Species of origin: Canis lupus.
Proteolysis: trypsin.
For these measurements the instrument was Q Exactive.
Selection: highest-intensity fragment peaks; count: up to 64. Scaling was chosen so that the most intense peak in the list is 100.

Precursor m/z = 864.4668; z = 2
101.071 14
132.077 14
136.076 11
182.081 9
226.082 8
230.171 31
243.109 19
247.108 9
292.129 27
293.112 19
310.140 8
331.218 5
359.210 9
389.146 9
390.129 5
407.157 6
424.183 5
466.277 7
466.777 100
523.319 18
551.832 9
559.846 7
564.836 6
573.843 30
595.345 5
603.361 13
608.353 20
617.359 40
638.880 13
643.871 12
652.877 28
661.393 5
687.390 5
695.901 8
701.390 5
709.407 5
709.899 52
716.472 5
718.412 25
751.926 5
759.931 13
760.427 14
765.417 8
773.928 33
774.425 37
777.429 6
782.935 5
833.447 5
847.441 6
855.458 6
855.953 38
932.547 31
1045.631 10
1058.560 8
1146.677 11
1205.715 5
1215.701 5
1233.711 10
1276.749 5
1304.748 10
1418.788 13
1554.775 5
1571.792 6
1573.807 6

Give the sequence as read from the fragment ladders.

The precursor at m/z 864.4668, charge 2+, has a neutral mass of 1726.919 Da.

y ions read from the C-terminal end; the starting point is water plus a proton (19.018):
y1 182.081: +163.063 = Y
y2 310.140: +128.059 = Q
y3 424.183: +114.043 = N
Difference between MH+ and the last y ion: 1303.74 = residues not identified by this step

From a start of one proton (1.007), the b ions read from the N-terminal end:
b1 359.210: +358.203 = E with the terminal +229.16
b2 716.472: +357.262 = K(+229.16)
b4 932.547: +216.075 = perhaps D + T, or E + S (order unknown)
b5 1045.631: +113.084 = L/I
b6 1146.677: +101.046 = T
b7 1233.711: +87.034 = S
b8 1304.748: +71.037 = A
b9 1418.788: +114.040 = N
From the end of the b ladder to the whole peptide (MH+, less water): 291.13 = perhaps Q + Y (order unknown)

The steps fix [TMT6plex]-EK[TMT6plex]<216.075>LTSANQY, where a mass stands for residues that they leave open. I and L are not distinguished.

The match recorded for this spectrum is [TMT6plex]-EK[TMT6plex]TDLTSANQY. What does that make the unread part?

The gap of 216.075 is TD, calculated 216.075.
The peptide's calculated mass is 1726.914 Da.

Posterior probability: 0.99
Peak labels: 182.081: y_1 +Y, 310.140: y_2 +Q, 424.183: y_3 +N, 359.210: b_1 +[TMT6plex]-E, 716.472: b_2 +K[TMT6plex], 932.547: b_4 +TD, 1045.631: b_5 +L, 523.319: b_5^2, 1146.677: b_6 +T, 573.843: b_6^2, 1233.711: b_7 +S, 617.359: b_7^2, 1304.748: b_8 +A, 652.877: b_8^2, 1418.788: b_9 +N, 709.899: b_9^2, 773.928: b_10^2 +Q, 292.129: y_2-H2O, 293.112: y_2-NH3, 407.157: y_3-NH3, 564.836: b_6-H2O^2, 1215.701: b_7-H2O, 608.353: b_7-H2O^2, 643.871: b_8-H2O^2, 701.390: b_9-NH3^2, 765.417: b_10-NH3^2, 331.218: a_1, 1205.715: a_7, 1276.749: a_8, 855.458: prec-H2O^2, 855.953: prec-NH3^2, 243.109: NQ internal, 101.071: immonium Q, 136.076: immonium Y, 230.171: intact tag, 774.425: b_10^2+i